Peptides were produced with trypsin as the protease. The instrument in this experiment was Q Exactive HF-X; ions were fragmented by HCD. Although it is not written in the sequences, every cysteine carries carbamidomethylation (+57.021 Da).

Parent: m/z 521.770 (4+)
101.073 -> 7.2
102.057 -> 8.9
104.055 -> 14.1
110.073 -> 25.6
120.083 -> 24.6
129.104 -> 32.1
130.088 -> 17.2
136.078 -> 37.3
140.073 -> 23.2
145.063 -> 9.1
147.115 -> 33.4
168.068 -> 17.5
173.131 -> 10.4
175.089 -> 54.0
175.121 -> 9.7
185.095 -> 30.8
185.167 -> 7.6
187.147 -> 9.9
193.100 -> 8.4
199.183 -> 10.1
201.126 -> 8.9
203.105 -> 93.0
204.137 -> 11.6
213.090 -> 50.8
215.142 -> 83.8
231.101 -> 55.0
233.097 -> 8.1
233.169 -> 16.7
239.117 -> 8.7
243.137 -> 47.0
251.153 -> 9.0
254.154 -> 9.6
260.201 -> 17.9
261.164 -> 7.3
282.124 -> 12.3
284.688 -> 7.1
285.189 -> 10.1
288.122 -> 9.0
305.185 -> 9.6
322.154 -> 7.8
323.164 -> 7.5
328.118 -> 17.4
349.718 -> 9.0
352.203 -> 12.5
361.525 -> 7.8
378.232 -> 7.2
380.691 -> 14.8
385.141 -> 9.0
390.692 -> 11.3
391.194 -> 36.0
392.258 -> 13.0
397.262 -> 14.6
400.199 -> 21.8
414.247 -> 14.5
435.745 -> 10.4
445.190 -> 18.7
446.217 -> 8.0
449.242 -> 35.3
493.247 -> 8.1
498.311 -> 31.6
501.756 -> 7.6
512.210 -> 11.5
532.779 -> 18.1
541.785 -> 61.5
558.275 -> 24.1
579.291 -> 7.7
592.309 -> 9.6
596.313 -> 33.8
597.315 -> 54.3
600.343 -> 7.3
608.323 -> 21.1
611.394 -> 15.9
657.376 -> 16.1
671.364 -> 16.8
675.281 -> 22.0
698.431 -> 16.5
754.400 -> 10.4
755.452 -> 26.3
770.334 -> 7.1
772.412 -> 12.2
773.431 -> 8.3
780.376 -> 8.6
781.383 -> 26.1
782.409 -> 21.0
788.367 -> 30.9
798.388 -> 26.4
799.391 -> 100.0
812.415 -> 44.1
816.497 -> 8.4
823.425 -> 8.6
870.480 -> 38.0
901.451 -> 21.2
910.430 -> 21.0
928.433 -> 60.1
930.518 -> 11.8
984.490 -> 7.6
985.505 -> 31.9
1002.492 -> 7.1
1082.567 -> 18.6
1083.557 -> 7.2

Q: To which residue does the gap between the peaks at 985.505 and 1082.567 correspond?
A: gap=97.062; residue=proline (P); residue mass=97.053

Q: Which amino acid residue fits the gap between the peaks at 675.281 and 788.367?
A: The separation is 113.086, consistent with leucine or isoleucine (L/I) at residue mass 113.084.

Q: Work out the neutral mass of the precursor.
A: M = (m/z − 1.00728) × 4 = 2083.051 Da.

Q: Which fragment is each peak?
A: 147.12 y1 +K, 260.20 y2 +I, 397.26 y3 +H, 498.31 y4 +T, 611.39 y5 +L, 698.43 y6 +S, 349.72 y6²⁺, 755.45 y7 +G, 378.23 y7²⁺, 870.48 y8 +N(+0.98), 435.75 y8²⁺, 985.51 y9 +D, 1082.57 y10 +P, 541.79 y10²⁺, 361.53 y10³⁺, 592.31 y11²⁺ +T, 231.10 b2 +TE, 675.28 b6, 788.37 b7 +I, 901.45 b8 +I, 501.76 b9²⁺ +T, 129.10 y1-H2O, 130.09 y1-NH3, 532.78 y10-H2O²⁺, 213.09 b2-H2O, 984.49 b9-H2O, 203.11 a2, 282.12 internal-SGH, 328.12 internal-PDN(+0.98), 352.20 internal-LTH, 385.14 internal-PDN(+0.98)G, 445.19 internal-SGHY, 102.06 imm E, 110.07 imm H, 136.08 imm Y

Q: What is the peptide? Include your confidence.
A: TESGHYIITPDN(+0.98)GSLTHIK (99%)